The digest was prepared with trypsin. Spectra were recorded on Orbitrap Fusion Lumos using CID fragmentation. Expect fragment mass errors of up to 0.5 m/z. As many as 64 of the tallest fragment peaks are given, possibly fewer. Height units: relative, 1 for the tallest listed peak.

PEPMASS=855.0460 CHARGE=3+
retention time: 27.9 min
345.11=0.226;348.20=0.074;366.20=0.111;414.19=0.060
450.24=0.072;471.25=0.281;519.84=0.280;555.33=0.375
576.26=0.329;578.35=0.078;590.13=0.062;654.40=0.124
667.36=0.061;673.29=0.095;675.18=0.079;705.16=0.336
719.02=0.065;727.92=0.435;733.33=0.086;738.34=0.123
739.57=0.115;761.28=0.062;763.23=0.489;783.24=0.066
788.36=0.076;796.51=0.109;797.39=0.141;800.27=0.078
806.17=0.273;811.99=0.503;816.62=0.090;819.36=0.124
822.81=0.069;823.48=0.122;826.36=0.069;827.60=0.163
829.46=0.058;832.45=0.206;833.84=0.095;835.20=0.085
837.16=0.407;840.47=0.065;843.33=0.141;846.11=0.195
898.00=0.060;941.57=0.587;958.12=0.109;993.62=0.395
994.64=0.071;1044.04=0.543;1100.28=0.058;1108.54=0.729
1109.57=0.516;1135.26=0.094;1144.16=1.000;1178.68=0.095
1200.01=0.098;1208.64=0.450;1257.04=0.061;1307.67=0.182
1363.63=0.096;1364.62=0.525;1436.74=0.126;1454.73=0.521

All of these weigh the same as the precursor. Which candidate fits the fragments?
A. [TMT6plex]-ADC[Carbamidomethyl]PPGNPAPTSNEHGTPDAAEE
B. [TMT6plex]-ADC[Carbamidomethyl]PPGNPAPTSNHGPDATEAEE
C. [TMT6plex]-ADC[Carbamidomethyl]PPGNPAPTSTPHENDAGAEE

B: [TMT6plex]-ADC[Carbamidomethyl]PPGNPAPTSNHGPDATEAEE.

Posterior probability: 99%
Ion assignments: y3 = 348.20; b7^2+ = 471.25; b3 = 576.26; y5 = 578.35; b11^2+ = 654.40; b4 = 673.29; y14-H2O^2+ = 719.02; y14^2+ = 727.92; y15^2+ = 763.23; y16^2+ = 811.99; b14^2+ = 823.48; b6 = 827.60; b7 = 941.57; b17^2+ = 958.12; b18^2+ = 993.62; b19^2+ = 1044.04; b20^2+ = 1108.54; b21-H2O^2+ = 1135.26; b21^2+ = 1144.16; a10 = 1178.68; b22-H2O^2+ or b22-NH3^2+ = 1200.01; b22^2+ = 1208.64; b11 = 1307.67; y14 = 1454.73